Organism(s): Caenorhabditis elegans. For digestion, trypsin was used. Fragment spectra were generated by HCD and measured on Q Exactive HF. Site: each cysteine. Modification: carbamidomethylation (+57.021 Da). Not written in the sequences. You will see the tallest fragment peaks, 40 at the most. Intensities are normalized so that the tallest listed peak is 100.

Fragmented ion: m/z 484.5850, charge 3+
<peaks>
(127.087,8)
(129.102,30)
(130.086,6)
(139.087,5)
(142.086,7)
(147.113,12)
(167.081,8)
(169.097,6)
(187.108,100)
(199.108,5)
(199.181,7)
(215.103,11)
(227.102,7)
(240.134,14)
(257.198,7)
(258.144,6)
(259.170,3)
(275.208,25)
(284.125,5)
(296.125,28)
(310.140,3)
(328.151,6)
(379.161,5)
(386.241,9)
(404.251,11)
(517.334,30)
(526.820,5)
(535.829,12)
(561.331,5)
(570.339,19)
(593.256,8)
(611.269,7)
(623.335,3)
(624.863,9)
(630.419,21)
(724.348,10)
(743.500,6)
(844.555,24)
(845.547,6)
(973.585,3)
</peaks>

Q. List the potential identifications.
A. DVS(ph)PETLLIEKK, 0.99

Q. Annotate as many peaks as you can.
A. 129.10 y1-H2O | 130.09 y1-NH3 | 147.11 y1 | 187.11 a2 | 199.11 int. PE-CO | 215.10 b2 | 227.10 int. PE | 240.13 int. EK-H2O | 257.20 y2-H2O | 258.14 int. EK | 259.17 y4++ | 275.21 y2 | 284.13 b3-H3PO4 | 310.14 int. PET-H2O | 328.15 int. PET | 386.24 y3-H2O | 404.25 y3 | 517.33 y4 | 526.82 y9-H2O++ | 535.83 y9++ | 570.34 y10-H3PO4++ | 611.27 b6-H3PO4 | 630.42 y5 | 724.35 b7-H3PO4 | 743.50 y6 | 844.56 y7 | 973.59 y8